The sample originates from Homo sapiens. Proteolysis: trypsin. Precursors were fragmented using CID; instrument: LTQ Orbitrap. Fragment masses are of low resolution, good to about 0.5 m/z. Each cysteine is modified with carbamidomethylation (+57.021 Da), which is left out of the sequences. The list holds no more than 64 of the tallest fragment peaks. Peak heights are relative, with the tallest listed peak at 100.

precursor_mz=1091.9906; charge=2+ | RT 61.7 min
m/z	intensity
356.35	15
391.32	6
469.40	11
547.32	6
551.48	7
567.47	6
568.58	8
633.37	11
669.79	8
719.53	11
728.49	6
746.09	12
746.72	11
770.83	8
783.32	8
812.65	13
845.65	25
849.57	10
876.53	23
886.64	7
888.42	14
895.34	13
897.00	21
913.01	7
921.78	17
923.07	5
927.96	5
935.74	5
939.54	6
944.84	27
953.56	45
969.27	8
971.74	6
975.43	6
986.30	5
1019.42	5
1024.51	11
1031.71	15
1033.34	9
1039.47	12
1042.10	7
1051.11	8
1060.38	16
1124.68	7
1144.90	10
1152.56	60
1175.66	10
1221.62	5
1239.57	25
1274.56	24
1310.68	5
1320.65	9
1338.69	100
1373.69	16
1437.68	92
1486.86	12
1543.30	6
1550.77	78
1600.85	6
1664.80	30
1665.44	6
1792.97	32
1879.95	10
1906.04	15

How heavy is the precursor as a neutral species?
2181.967 Da, the result of (m/z minus 1.00728) times 2.

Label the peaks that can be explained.
391.32 -> y3, 633.37 -> y5, 719.53 -> b12²⁺, 728.49 -> y6-H2O, 746.72 -> y6, 845.65 -> y7, 876.53 -> b7, 897.00 -> b15²⁺, 944.84 -> y8 or b16-H2O²⁺, 953.56 -> b16²⁺, 1031.71 -> y9, 1039.47 -> b8, 1124.68 -> a9, 1144.90 -> y10, 1152.56 -> b9, 1221.62 -> b10-H2O, 1239.57 -> b10, 1310.68 -> a11, 1320.65 -> b11-H2O, 1338.69 -> b11, 1437.68 -> b12, 1550.77 -> b13, 1664.80 -> b14, 1792.97 -> b15, 1879.95 -> y16, 1906.04 -> b16

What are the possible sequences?
RM[+15.9949]PCAEDYLSVVLNQLCV
Estimated confidence: 0.99

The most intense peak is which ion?
mz=1338.69; ion=b11; description=the first 11 residues (RMPCAEDYLSV), charge 1+

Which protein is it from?
Albumin (ALB, P02768), residues 469 to 486.

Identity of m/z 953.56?
The peak at m/z 953.56 is assigned to b16²⁺, which represents the first 16 residues (RMPCAEDYLSVVLNQL), charge 2+.